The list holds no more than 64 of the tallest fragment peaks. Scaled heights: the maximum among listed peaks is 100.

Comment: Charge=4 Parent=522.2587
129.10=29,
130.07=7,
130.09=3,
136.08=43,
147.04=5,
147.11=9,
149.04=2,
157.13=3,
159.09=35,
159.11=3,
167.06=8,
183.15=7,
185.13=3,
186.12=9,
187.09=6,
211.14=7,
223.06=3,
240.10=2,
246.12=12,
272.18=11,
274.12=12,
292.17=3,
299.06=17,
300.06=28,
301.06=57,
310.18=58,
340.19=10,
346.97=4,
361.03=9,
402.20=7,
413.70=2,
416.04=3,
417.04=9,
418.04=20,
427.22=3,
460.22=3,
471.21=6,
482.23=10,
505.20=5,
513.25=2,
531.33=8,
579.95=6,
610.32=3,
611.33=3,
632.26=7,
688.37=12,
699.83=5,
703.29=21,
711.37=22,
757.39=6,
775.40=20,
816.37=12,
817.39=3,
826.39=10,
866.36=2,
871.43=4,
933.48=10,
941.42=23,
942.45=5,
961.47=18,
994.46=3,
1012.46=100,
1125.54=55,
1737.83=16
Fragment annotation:
147.11	y1 +K
310.18	y2 +Y
482.23	y4 +GD
610.32	y5 +K
711.37	y6 +T
826.39	y7 +D
413.70	y7^2
941.42	y8 +D
471.21	y8^2
1012.46	y9 +A
1125.54	y10 +I
699.83	y12^2 +SW
1737.83	y15 +PLE
579.95	y15^3
933.48	y16^2 +K
688.37	b6
775.40	b7 +S
961.47	b8 +W
129.10	y1-H2O
130.09	y1-NH3
292.17	y2-H2O
994.46	y9-H2O
757.39	b7-H2O
157.13	int. IA-CO
183.15	int. PL-CO
185.13	int. IA
186.12	int. GK
211.14	int. PL
246.12	int. SW-CO
274.12	int. SW
340.19	int. PLE
402.20	int. DTKG
427.22	int. PLES
136.08	immonium Y
159.09	immonium W
Call: YGKPLESWIADDTKGDYK
Est. probability: 0.99
Chemical formula: C95H140N22O31; Calculated monoisotopic mass: 2085.0055 Da; Cleavages seen: 13 of 17; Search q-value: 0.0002; Precursor neutral mass: 2085.006 Da; Residues whose order the peaks leave open: Y1-G2, P4-E6, G15-D16

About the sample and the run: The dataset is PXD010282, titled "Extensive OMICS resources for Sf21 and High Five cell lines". Organisms in this study: Spodoptera frugiperda and Trichoplusia ni. Experimental condition: strain: High Five; material: cells; extract: tryptic peptides, high pH reversed-phase prefractionated; method: MaxQuant Andromeda peak list, HCD FTMS. Protease for the digest: trypsin. Fragment m/z values are singly charged equivalents where a charge could be assigned, and as recorded otherwise.